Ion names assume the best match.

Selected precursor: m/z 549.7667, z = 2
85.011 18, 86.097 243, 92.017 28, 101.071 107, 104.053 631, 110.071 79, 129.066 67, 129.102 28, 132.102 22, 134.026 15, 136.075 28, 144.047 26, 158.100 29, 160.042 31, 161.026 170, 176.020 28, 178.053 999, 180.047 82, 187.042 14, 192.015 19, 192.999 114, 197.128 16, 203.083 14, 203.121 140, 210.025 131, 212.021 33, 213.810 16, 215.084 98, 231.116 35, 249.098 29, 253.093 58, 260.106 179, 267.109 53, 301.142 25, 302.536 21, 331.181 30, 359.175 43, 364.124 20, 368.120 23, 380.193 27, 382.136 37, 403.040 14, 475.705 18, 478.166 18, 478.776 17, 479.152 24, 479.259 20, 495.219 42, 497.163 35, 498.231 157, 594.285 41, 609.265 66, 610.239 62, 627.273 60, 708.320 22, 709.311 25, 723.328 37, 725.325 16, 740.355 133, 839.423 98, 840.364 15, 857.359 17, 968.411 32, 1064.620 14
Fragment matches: 86.097 imm(L/I) | 101.071 a2 | 104.053 imm(M) | 110.071 imm(H) | 129.066 b2 | 132.102 y1 | 203.083 internal-AM | 203.121 internal-MV-CO | 231.116 internal-MV | 249.098 internal-EH-H2O | 253.093 internal-HD | 260.106 b3 | 267.109 internal-EH | 331.181 a4 | 359.175 b4 | 364.124 internal-EHD-H2O | 380.193 internal-IEH | 382.136 internal-EHD | 475.705 b9-NH3^2 | 479.259 internal-VIEH | 495.219 internal-IEHD | 498.231 y4 | 609.265 y5-H2O | 627.273 y5 | 723.328 y6-NH3 | 740.355 y6 | 839.423 y7
Possible peptides:
  GAMVIEHDNL, 0.99
Molecular formula: C46H75N13O16S
Theoretical neutral mass: 1097.5175 Da
Mass error: +1.2 ppm
Matched intensity: 51%
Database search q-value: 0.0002
Order not fixed by the main ion series: G1-A2, H7-N9

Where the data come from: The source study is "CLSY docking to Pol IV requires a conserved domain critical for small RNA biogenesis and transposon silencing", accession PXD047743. The biological material was derived from Arabidopsis thaliana. The sample: material: flowers, immunoprecipitated. Proteins were digested with trypsin. The mass spectrometer was Q Exactive.